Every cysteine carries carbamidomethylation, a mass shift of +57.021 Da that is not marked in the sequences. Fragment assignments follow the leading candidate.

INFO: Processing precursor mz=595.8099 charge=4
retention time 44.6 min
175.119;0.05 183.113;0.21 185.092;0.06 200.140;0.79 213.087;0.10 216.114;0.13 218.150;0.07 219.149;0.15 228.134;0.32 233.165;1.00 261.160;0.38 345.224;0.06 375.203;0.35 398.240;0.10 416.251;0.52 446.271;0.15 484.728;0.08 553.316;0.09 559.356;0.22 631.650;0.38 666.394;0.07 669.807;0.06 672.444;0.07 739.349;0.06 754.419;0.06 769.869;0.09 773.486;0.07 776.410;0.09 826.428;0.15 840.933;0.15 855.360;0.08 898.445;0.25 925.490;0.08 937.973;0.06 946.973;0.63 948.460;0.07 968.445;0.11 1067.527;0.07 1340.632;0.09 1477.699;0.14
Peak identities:
218.150,y2+
416.251,y4+
666.394,y6+
826.428,y7+
925.490,y8+
776.410,y13++
840.933,y14++
898.445,y15++
946.973,y16++
631.650,y16+++
261.160,b2+
375.203,b3+
200.140,y2-H2O+
398.240,y4-H2O+
937.973,y16-H2O++
233.165,a2+
185.092,int. PD-CO
213.087,int. PD
228.134,int. LN
Interpretation: FLNLPDEMRPEIVCIHPTAK
Estimated probability: 99%
Mods: only the fixed ones
Error: +1.1 ppm
Cleavages seen: 11 of 19
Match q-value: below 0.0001

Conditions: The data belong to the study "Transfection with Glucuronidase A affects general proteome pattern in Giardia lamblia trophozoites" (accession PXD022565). The sample derives from Giardia duodenalis assemblage B. The study tests how stable transfection with a plasmid expressing a foreign gene (E. coli glucuronidase A, GusA, with a puromycin resistance marker) changes the whole proteome of Giardia lamblia WBC6 trophozoites. Untransfected and GusA-transfected trophozoites were compared by label-free shotgun proteomics with three biological replicates each and three repeat injections. Recorded for this sample: strain: WBC6; material: trophozoites; genotype: wild type (untransfected); medium: modified TYI-S-33. Protease for the digest: trypsin. Acquired on Q Exactive HF with HCD.